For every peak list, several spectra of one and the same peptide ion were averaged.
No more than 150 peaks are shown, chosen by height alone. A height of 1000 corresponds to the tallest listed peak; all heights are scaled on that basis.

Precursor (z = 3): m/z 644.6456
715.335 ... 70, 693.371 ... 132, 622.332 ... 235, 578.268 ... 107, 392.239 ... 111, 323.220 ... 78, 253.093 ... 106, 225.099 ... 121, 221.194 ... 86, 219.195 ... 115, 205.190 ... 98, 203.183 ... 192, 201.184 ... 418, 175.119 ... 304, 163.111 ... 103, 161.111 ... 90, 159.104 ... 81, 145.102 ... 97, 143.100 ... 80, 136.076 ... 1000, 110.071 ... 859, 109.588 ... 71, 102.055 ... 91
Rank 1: [+304.2054]-STEAYVFDHSNMAR (prob. 0.90)
PTMs: an iTRAQ 8-plex tag on the N-terminus
Calculated mass: 1930.9150 Da
Source protein: Puromycin-sensitive aminopeptidase (MPA1, Q8H0S9)
Location: 677-690
Organism: Arabidopsis thaliana
Stretches of unproven order: T2-E3, Y5-D8, S10-A13
Annotated peaks: y(1) (175.119) | y(5) (578.268) | y(6) (715.335) | b(1) (392.239) | b(3) (622.332) | b(4) (693.371) | HS internal (225.099) | DH internal (253.093) | imm E (102.055) | imm H (110.071) | imm Y (136.076)

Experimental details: The biological source of the sample is Arabidopsis thaliana. Method used for fragmentation: HCD.